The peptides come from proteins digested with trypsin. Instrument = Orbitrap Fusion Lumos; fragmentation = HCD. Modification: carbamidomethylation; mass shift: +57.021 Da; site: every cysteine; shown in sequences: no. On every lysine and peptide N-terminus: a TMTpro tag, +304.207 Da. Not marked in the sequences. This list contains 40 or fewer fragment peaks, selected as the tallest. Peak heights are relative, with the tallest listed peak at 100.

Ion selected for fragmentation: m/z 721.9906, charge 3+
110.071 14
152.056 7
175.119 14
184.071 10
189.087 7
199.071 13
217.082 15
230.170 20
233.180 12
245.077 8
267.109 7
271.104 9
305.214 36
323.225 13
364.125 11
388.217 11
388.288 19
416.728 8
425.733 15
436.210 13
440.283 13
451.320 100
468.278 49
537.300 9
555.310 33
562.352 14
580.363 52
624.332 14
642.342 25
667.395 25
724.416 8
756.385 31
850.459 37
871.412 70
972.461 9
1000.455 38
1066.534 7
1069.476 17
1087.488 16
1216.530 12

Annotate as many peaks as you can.
451.320  y_1 +K
580.363  y_2 +E
667.395  y_3 +S
724.416  y_4 +G
468.278  b_1 +Y
555.310  b_2 +S
642.342  b_3 +S
756.385  b_4 +N
871.412  b_5 +D
1000.455  b_6 +E
1087.488  b_7 +S
1216.530  b_8 +E
562.352  y_2-H2O
850.459  y_6-H3PO4
425.733  y_6-H3PO4++
1066.534  y_8-H3PO4
537.300  b_2-H2O
624.332  b_3-H2O
1069.476  b_7-H2O
440.283  a_1
972.461  a_6
189.087  internal ES-CO
199.071  internal ES-H2O
217.082  internal ES
245.077  internal DE
305.214  whole tag

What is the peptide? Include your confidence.
  YSSNDESEGS[Phospho]GSEK (confidence 0.99)

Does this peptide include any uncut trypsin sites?
Zero missed sites.